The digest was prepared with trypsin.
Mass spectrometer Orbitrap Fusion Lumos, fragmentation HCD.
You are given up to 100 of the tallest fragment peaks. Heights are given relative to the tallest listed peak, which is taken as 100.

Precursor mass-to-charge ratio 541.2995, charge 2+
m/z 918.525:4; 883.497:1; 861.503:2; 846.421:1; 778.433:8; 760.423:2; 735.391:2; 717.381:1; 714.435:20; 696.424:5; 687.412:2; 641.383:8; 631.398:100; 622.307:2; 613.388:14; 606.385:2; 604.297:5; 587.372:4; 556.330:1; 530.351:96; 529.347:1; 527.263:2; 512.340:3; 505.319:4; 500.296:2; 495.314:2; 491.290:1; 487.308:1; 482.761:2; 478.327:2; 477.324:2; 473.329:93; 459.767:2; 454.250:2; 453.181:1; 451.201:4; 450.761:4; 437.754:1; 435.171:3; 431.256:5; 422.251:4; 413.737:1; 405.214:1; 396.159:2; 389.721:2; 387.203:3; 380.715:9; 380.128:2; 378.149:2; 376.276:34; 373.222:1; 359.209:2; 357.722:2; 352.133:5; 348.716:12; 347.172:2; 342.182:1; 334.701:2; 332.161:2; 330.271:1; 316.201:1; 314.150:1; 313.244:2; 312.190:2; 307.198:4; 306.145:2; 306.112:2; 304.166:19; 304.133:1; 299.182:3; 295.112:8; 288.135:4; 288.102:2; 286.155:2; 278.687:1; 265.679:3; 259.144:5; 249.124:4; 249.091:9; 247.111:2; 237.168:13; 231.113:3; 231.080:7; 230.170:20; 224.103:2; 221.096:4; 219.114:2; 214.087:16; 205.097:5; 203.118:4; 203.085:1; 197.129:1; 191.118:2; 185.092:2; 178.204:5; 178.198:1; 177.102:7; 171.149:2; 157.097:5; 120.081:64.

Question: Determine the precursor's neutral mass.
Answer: It comes to 1080.584 Da, via (m/z − 1.00728) × 2.

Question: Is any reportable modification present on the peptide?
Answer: Yes, the peptide carries oxidation on M4 and a TMT 6/10/11-plex tag on K8.

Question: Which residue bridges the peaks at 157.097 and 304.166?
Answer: They sit 147.069 apart, and that matches phenylalanine (F) (residue mass 147.068).

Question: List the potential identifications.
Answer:
1) VGFM(ox)TGPK(tmt) 99%

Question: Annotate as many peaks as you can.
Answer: {"120.081": "Imm-F", "157.097": "b2", "177.102": "int GF-CO", "205.097": "int GF", "221.096": "int M(ox)T-CO", "230.170": "whole tag", "231.080": "int M(ox)T-H2O", "249.091": "int M(ox)T", "286.155": "b3-H2O", "288.102": "int M(ox)TG-H2O", "295.112": "int FM(ox)", "304.166": "b3", "306.112": "int M(ox)TG", "307.198": "y4-H2O 2+", "316.201": "y4 2+", "352.133": "int GFM(ox)", "357.722": "y5-CH4SO 2+", "376.276": "y1", "378.149": "int FM(ox)T-H2O", "380.715": "y5-H2O 2+", "387.203": "b4-CH4SO", "389.721": "y5 2+", "396.159": "int FM(ox)T", "451.201": "b4", "453.181": "int GFM(ox)T", "454.250": "y6-H2O 2+", "473.329": "y2", "482.761": "y7-H2O 2+", "512.340": "y3-H2O", "530.351": "y3", "613.388": "y4-H2O", "631.398": "y4", "714.435": "y5-CH4SO", "760.423": "y5-H2O", "778.433": "y5", "861.503": "y6-CH4SO", "918.525": "y7-CH4SO"}